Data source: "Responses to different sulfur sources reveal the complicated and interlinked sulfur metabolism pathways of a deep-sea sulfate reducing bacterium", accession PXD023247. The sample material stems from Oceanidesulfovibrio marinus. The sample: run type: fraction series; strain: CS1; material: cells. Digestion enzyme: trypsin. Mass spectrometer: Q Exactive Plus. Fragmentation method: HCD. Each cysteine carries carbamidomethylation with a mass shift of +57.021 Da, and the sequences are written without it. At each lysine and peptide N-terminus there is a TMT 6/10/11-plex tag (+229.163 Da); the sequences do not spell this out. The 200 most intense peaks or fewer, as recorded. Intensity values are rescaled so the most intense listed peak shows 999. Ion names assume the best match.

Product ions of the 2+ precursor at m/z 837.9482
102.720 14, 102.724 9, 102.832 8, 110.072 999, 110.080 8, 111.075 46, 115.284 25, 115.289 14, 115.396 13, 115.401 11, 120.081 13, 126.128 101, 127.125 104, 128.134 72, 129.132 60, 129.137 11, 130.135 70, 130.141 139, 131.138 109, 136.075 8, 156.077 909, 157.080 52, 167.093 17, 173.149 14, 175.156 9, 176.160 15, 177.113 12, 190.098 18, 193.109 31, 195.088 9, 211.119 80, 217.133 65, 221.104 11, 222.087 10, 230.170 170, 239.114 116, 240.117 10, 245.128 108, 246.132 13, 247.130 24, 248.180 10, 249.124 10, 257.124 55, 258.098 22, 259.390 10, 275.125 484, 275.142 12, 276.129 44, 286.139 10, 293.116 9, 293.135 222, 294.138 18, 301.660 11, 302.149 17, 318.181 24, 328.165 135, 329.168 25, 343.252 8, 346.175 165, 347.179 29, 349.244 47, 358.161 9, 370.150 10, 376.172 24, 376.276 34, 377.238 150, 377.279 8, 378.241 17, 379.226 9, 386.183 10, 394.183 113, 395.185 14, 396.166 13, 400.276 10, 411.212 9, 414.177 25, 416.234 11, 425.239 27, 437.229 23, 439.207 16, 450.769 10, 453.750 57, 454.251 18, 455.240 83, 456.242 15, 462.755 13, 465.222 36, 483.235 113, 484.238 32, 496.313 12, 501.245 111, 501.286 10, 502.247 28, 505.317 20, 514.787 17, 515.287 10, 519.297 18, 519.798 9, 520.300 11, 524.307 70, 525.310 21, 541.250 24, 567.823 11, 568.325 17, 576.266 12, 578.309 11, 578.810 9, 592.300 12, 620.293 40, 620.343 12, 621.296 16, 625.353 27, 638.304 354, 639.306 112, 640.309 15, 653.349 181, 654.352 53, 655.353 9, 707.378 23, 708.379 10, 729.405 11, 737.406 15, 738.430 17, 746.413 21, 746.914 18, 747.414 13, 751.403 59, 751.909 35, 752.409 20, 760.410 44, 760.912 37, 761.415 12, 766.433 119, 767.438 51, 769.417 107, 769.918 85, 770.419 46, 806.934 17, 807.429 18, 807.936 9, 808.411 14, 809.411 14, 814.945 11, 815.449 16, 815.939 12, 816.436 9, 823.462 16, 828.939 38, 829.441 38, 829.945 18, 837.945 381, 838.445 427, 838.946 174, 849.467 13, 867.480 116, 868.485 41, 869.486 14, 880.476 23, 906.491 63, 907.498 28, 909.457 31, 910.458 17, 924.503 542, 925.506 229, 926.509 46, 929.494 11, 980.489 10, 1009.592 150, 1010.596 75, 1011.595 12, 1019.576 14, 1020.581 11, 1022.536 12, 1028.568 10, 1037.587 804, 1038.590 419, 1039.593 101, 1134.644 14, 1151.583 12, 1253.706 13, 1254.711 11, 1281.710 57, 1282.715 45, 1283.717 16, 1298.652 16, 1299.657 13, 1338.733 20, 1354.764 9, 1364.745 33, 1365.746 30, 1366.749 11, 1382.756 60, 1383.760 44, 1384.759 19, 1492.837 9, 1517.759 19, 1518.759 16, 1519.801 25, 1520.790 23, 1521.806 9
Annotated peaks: 156.077 -> y1 +H; 293.135 -> y2 +H; 394.183 -> y3 +T; 541.250 -> y4 +F; 638.304 -> y5 +P; 808.411 -> y7 +GI; 909.457 -> y8 +T; 1022.536 -> y9 +L; 1151.583 -> y10 +E; 1298.652 -> y11 +F; 377.238 -> b1 +F; 524.307 -> b2 +F; 653.349 -> b3 +E; 766.433 -> b4 +L; 867.480 -> b5 +T; 924.503 -> b6 +G; 1037.587 -> b7 +I; 1134.644 -> b8 +P; 1281.710 -> b9 +F; 1382.756 -> b10 +T; 1519.801 -> b11 +H; 760.410 -> b11 2+; 275.125 -> y2-H2O; 376.172 -> y3-H2O; 620.293 -> y5-H2O; 849.467 -> b5-H2O; 906.491 -> b6-H2O; 1019.576 -> b7-H2O; 1364.745 -> b10-H2O; 751.403 -> b11-H2O 2+; 349.244 -> a1; 496.313 -> a2; 625.353 -> a3; 1009.592 -> a7; 1253.706 -> a9; 1354.764 -> a10; 828.939 -> p-H2O 2+; 837.945 -> p 2+; 211.119 -> TH-CO internal; 217.133 -> PF-CO internal; 221.104 -> TH-H2O internal; 239.114 -> TH internal; 245.128 -> PF internal; 249.124 -> FT internal; 328.165 -> PFT-H2O internal; 346.175 -> PFT internal; 386.183 -> FTH internal; 483.235 -> PFTH internal; 110.072 -> imm(H); 120.081 -> imm(F); 230.170 -> cleaved tag; 126.128 -> reporter; 127.125 -> reporter; 128.134 -> reporter; 129.132 -> reporter; 129.137 -> reporter; 130.135 -> reporter; 130.141 -> reporter; 131.138 -> reporter; 111.075 -> imm(H) isotope; 157.080 -> y1 isotope; 240.117 -> TH internal isotope; 246.132 -> PF internal isotope; 276.129 -> y2-H2O isotope; 294.138 -> y2 isotope; 329.168 -> PFT-H2O internal isotope; 347.179 -> PFT internal isotope; 378.241 -> b1 isotope; 395.185 -> y3 isotope; 484.238 -> PFTH internal isotope; 525.310 -> b2 isotope; 621.296 -> y5-H2O isotope; 639.306 -> y5 isotope; 640.309 -> y5 2nd isotope; 654.352 -> b3 isotope; 655.353 -> b3 2nd isotope; 751.909 -> b11-H2O 2+ isotope; 752.409 -> b11-H2O 2+ 2nd isotope; 760.912 -> b11 2+ isotope; 761.415 -> b11 2+ 2nd isotope; 767.438 -> b4 isotope; 809.411 -> y7 isotope; 829.441 -> p-H2O 2+ isotope; 829.945 -> p-H2O 2+ 2nd isotope; 838.445 -> p 2+ isotope; 838.946 -> p 2+ 2nd isotope; 868.485 -> b5 isotope; 869.486 -> b5 2nd isotope; 907.498 -> b6-H2O isotope; 910.458 -> y8 isotope; 925.506 -> b6 isotope; 926.509 -> b6 2nd isotope; 1010.596 -> a7 isotope; 1011.595 -> a7 2nd isotope; 1020.581 -> b7-H2O isotope; 1038.590 -> b7 isotope; 1039.593 -> b7 2nd isotope; 1254.711 -> a9 isotope; 1282.715 -> b9 isotope; 1283.717 -> b9 2nd isotope; 1299.657 -> y11 isotope; 1365.746 -> b10-H2O isotope; 1366.749 -> b10-H2O 2nd isotope; 1383.760 -> b10 isotope; 1384.759 -> b10 2nd isotope
Peptide matches:
#1 FFELTGIPFTHH (prob. 99%)
Mods: only the fixed ones
Monoisotopic mass: 1673.8769 Da
Backbone bonds with an ion: 11 of 11
Protein: Dissimilatory-type sulfite reductase subunit beta (dsrB, A0A6P1ZKV4)
Protein positions: 349-360
Measured neutral mass: 1673.882 Da